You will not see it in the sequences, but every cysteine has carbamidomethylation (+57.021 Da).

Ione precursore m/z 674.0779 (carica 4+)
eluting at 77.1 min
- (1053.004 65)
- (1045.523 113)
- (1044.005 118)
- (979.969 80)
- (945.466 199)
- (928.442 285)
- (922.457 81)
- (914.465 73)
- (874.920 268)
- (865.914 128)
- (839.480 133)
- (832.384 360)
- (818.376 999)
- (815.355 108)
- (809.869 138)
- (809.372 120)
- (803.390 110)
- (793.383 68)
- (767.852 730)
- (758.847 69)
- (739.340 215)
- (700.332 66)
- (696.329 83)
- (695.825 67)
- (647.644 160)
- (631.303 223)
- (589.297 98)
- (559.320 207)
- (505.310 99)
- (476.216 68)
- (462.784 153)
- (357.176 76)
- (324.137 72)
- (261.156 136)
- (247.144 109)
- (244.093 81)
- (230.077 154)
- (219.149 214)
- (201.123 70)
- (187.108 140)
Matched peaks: y2 +NK 261.156, y5 +GLQ 559.320, y7 +ED 803.390, y9 +NK 1045.523, y11++ +SE 631.303, y12++ +E 695.825, y13++ +S 739.340, y14++ +G 767.852, y15++ +T 818.376, y16++ +L 874.920, y20++ 1053.004, b2 +VF 247.144, b4 +N[Deamidated]N 476.216, b5 +I 589.297, b8 +GAD 832.384, b9 +L 945.466, y8-NH3 914.465, y14-H2O++ 758.847, y15-H2O++ 809.372, y15-NH3++ 809.869, y16-H2O++ 865.914, y17-H2O++ 922.457, y18-H2O++ 979.969, y20-H2O++ 1044.005, b7-NH3 700.332, b8-NH3 815.355, b9-NH3 928.442, a2 219.149, int N[Deamidated]N 230.077, int EN 244.093, int IGAD 357.176, y12++ 13C 696.329
Best match: VFN[Deamidated]NIGADLLTGSESENKEDGLQNK - possible, 50% / VFNN[Deamidated]IGADLLTGSESENKEDGLQNK - possible, 45%
Protein match: SCY1-like protein 2 (SCYL2, Q6P3W7); Residues: 648-672; Measured neutral mass: 2692.282 Da

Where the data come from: The specimen is from Homo sapiens. Conditions of this sample: strain: A549; material: cells; treatment: TNF-alpha; extract: FLAG-TNF receptor complex pull-down, in-gel digestion; method: SILAC labelling; fraction: 3. enzyme=trypsin. Fragmentation = HCD.